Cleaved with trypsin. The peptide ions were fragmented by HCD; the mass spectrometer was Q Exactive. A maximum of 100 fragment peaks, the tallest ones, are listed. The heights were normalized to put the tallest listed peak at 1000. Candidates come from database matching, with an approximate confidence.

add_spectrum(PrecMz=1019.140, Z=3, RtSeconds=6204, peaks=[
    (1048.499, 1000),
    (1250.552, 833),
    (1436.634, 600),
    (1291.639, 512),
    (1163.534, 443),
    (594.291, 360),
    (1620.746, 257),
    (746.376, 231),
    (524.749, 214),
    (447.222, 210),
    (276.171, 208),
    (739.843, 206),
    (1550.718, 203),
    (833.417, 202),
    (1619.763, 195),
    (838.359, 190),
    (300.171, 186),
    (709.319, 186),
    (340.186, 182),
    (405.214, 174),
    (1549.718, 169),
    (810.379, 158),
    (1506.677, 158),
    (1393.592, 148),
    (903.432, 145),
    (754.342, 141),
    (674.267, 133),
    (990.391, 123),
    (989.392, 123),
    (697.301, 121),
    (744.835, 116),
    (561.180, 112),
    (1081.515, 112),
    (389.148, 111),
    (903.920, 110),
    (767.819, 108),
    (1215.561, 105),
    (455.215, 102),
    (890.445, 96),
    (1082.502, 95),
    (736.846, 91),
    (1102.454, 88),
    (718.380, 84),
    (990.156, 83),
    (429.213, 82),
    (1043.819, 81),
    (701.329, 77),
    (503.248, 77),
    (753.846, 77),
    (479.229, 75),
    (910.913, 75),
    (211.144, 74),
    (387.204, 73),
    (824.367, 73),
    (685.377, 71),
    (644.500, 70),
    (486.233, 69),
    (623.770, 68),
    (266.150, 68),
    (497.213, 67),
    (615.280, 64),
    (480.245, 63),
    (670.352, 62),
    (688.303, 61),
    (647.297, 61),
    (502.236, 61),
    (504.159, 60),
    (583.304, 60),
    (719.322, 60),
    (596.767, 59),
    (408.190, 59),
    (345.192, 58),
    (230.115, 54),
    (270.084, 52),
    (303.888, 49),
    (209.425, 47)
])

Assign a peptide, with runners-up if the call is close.
FKEPPAYGPMC[Carbamidomethyl]DILWSDPLEDFGNEK (confidence 0.99)

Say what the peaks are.
211.144 -> PL internal, 266.150 -> PPA internal, 276.171 -> b2+, 300.171 -> LW internal, 340.186 -> PLE internal, 387.204 -> b3-H2O+, 389.148 -> C[Carbamidomethyl]DI internal, 405.214 -> b3+, 429.213 -> y4-H2O+, 447.222 -> y4+, 455.215 -> DPLE internal, 486.233 -> PPAYG internal, 502.236 -> C[Carbamidomethyl]DIL internal, 504.159 -> PMC[Carbamidomethyl]D internal, 524.749 -> y9++, 594.291 -> y5+, 670.352 -> b6+, 688.303 -> b12-H2O++, 697.301 -> b12++, 709.319 -> y6+, 744.835 -> b13-H2O++, 753.846 -> b13++, 810.379 -> b14++, 833.417 -> b7+, 838.359 -> y7+, 890.445 -> b8+, 903.432 -> b15++, 1048.499 -> y9+, 1163.534 -> y10+, 1250.552 -> y11+, 1393.592 -> b12+, 1436.634 -> y12+, 1506.677 -> b13+, 1549.718 -> y13+, 1550.718 -> y13+ 13C, 1619.763 -> b14+

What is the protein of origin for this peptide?
Protein phosphatase 3 catalytic subunit alpha (Ppp3ca, P63328), residues 218 to 243.

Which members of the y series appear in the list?
y4, y5, y6, y7, y9, y10, y11, y12 and y13.

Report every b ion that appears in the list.
b2, b3, b6, b7, b8, b12, b13, b14 and b15.

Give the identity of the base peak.
The peak at m/z 1048.499 is y9+: the last 9 residues (PLEDFGNEK), charge 1+.